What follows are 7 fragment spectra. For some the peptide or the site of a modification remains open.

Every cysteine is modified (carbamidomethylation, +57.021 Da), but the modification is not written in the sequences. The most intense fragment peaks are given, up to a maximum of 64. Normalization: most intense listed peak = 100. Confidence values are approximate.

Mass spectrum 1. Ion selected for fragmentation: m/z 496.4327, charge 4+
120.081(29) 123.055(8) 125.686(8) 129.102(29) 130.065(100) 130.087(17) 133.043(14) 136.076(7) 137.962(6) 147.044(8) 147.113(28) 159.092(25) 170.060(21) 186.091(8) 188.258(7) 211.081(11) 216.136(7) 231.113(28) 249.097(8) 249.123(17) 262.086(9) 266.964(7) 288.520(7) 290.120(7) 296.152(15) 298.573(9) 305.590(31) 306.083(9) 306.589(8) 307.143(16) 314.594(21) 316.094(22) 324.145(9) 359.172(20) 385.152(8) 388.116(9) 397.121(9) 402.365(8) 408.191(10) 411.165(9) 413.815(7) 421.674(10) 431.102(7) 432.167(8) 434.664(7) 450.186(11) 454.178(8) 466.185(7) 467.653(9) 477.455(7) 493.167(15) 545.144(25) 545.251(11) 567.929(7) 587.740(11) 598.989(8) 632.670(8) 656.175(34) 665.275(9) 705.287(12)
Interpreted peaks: none made
Best match: none found
Measured neutral mass: 1981.702 Da

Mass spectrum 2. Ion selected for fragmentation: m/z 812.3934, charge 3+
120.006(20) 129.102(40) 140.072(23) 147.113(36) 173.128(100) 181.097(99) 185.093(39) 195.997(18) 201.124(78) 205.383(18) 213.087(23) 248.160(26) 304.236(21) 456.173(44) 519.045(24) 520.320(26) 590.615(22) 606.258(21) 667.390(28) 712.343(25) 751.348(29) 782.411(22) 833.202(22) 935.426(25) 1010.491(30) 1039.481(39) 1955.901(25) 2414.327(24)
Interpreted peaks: none made
Best match: unassigned
Measured neutral mass: 2434.158 Da

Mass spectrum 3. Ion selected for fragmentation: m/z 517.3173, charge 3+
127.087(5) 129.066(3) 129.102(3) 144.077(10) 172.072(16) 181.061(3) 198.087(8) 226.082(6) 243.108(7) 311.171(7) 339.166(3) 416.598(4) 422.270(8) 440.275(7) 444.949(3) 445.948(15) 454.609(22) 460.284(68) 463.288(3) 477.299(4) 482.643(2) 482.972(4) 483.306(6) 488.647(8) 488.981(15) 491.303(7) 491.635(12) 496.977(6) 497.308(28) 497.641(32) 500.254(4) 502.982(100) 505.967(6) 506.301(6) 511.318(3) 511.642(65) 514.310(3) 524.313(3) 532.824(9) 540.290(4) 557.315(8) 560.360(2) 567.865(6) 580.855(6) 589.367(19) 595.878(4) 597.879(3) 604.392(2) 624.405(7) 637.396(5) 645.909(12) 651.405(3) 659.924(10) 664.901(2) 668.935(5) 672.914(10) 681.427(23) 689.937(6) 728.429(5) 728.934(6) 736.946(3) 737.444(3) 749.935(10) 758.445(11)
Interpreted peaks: none made
Best match: unidentified
Measured neutral mass: 1548.930 Da

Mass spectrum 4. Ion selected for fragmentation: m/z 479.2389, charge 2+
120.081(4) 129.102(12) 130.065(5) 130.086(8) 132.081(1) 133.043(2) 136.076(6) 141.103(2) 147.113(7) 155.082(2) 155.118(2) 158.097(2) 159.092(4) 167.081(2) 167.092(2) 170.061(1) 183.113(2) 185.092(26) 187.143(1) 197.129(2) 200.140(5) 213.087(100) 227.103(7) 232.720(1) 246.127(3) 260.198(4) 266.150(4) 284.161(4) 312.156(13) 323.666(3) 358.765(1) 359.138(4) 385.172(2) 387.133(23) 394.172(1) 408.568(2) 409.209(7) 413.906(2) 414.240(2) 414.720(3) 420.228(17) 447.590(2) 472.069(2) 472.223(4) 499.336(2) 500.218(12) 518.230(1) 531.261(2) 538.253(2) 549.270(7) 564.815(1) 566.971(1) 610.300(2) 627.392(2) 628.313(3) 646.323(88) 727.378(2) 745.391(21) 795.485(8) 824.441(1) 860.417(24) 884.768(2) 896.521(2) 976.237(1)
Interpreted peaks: none made
Best match: no peptide assigned
Measured neutral mass: 956.463 Da

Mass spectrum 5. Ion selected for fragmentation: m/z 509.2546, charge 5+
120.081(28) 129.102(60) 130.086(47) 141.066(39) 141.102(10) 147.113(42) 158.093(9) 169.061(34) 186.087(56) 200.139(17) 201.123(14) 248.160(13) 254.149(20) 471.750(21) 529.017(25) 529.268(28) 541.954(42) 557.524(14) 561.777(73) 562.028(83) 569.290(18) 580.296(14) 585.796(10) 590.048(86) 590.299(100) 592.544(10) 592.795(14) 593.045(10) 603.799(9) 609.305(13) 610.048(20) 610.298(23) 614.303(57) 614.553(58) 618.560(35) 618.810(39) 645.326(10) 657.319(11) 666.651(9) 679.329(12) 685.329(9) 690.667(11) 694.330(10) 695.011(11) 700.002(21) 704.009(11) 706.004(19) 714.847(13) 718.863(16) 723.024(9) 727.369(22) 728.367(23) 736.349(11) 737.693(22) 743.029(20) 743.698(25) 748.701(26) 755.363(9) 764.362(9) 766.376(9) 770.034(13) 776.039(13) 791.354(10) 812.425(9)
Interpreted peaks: 147.11: y1+ +K, 248.16: y2+ +T, 727.37: y11++, 812.43: y13++ +GL, 541.95: y13+++, 580.30: y14+++ +D, 609.31: y15+++ +S, 748.70: y18+++ +MRM, 186.09: b2+ +AN, 129.10: y1-H2O+, 130.09: y1-NH3+, 645.33: y10-NH3++, 718.86: y11-NH3++, 169.06: b2-NH3+, 569.29: b5-NH3+, 158.09: a2+, 120.08: imm. F
Best match: ANIMRMSDGLFLRCCRELATK
Certainty: probable
Mods: only the fixed ones
Molecular formula: C105H180N34O31S4
Measured neutral mass: 2541.237 Da

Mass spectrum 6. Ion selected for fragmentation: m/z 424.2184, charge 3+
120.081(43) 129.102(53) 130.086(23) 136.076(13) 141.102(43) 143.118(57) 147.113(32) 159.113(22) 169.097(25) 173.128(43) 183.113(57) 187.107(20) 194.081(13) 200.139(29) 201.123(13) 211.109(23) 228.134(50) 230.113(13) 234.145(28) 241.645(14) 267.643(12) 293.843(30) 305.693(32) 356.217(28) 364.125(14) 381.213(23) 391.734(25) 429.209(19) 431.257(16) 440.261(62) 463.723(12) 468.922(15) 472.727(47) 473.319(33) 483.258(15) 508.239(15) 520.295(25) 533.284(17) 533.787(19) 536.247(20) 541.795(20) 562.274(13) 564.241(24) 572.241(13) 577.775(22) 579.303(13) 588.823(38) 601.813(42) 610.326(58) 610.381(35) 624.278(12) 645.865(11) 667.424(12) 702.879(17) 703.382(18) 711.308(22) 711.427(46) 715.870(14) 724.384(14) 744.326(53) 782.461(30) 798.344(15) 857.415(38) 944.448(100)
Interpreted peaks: none made
Best match: unknown
Measured neutral mass: 1269.633 Da

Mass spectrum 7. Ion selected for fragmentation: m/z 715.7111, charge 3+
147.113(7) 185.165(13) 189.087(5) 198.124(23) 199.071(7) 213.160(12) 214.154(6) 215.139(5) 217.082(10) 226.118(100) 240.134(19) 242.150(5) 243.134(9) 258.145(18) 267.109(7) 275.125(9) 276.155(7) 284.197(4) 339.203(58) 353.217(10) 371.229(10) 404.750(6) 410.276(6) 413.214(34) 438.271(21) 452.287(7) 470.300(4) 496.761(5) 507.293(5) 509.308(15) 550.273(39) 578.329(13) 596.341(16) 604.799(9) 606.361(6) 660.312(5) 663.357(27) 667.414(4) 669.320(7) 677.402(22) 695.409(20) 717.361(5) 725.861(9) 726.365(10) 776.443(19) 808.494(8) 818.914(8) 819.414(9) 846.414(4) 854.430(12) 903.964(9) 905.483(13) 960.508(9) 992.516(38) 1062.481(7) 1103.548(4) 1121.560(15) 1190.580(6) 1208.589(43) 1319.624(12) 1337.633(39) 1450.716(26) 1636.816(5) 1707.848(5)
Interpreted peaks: none made
Best match: no reliable match
Measured neutral mass: 2144.111 Da

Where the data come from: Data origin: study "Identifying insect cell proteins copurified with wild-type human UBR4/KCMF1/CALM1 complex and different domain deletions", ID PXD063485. The sample was sourced from Trichoplusia ni. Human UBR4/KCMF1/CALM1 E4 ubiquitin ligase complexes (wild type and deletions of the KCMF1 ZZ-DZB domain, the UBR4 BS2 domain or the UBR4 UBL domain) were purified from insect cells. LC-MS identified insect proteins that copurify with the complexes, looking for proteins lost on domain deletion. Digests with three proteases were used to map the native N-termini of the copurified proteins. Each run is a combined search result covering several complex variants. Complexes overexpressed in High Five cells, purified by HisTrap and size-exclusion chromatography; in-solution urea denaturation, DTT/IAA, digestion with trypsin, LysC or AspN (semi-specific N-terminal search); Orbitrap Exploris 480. Sample details: strain: High Five cells; material: purified recombinant human UBR4/KCMF1/CALM1 complex with copurified insect proteins; extract: HisTrap affinity and size-exclusion purification. Proteolysis: trypsin. Setup: Orbitrap Exploris 480, HCD.